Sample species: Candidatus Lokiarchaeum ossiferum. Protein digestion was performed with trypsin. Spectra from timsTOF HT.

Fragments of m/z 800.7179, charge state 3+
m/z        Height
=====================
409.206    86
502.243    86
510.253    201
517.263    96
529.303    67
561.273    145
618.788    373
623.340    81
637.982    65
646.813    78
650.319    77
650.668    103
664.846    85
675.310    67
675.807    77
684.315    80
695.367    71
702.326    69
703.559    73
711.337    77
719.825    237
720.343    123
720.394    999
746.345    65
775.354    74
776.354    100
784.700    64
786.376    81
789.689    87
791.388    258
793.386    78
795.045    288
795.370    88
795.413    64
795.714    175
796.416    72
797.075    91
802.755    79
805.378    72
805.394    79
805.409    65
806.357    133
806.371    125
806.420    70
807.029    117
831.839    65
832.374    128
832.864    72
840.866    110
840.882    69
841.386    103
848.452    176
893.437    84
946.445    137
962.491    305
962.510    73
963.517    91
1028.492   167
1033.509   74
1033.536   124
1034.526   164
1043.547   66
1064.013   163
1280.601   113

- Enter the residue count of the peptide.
  Number of residues: 21.

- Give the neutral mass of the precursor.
  By the relation M = (m/z − 1.00728) × 3, M is 2399.132 Da.

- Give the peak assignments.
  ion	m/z
y3	409.206
y4	510.253
y5	623.340
y6	720.394
y7	848.452
y8	962.491
y9	1033.536
y9 2+	517.263
y14 2+	805.378
b6	720.343
b7	791.388
b10 2+	561.273
b11 2+	618.788
b12 2+	684.315
b13 2+	719.825
b15 2+	840.882
y13-NH3 2+	746.345
b6-H2O	702.326
b9-NH3 2+	502.243
b12-H2O 2+	675.310
b15-NH3 2+	832.374
p-NH3 3+	795.045
b12-H2O 2+ iso1	675.807
b15 2+ iso1	841.386

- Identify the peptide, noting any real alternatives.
  - IRDGFMATQTDMANQPITFDK (prob. 0.99)

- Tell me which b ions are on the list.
  b6, b7, b10, b11, b12, b13 and b15.

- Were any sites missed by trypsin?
  1 missed, following R2.